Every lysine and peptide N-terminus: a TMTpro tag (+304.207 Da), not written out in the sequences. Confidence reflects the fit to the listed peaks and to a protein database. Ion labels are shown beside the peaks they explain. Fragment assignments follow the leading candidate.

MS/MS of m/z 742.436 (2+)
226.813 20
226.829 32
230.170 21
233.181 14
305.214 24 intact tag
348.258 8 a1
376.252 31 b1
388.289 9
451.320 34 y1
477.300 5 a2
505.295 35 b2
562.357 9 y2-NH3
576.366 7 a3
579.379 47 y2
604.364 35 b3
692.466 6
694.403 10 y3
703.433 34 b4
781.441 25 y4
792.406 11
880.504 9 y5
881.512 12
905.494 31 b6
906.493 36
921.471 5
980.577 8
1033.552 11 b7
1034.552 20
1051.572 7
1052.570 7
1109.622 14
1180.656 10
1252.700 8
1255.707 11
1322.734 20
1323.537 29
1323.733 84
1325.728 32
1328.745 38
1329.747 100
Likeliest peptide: AEVVSDQK (prob. 0.99)
Elemental formula: C52[13C]14H112N12[15N]4O21
Calculated monoisotopic mass: 1482.8539 Da
Share of listed intensity explained: 39%
Cleavages seen: 7 of 7
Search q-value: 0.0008
Source protein: AsmA-like C-terminal domain-containing protein (Bd2199, Q6ML23)
Residues: 390-397
Organism: Bdellovibrio bacteriovorus
Neutral mass: 1482.857 Da
Order taken from the database: none

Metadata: The sample comes from Bdellovibrio bacteriovorus HD100. Sample details: strain: HD100 and K-12 MG1655; material: cell pellet; genotype: wild type; medium: Ca/HEPES buffer. The protease used was trypsin. Data were collected on Orbitrap Fusion Lumos.